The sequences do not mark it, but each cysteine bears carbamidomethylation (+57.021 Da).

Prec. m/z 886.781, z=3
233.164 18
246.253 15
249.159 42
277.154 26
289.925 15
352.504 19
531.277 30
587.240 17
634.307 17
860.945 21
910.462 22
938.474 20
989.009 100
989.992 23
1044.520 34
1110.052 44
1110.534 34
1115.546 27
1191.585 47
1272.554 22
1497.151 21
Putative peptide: YLYNQGTVSETILDCINTELRR 0.60; or something else 0.40
Neutral mass: 2657.321 Da
Peak labels:
  531.277 y8^2+
  989.009 y17^2+
  1110.052 y19^2+ +NQ
  1191.585 y20^2+ +Y
  277.154 b2 +YL
  1044.520 y8-NH3
  249.159 a2

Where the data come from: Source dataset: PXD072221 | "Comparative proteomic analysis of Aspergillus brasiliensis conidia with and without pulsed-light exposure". Sample source (organism): Aspergillus brasiliensis CBS 101740. Conditions of this sample: strain: CBS 101740; material: conidia; treatment: untreated control; dose: 0 J/cm2. The protease used was trypsin. The data come from Q Exactive HF.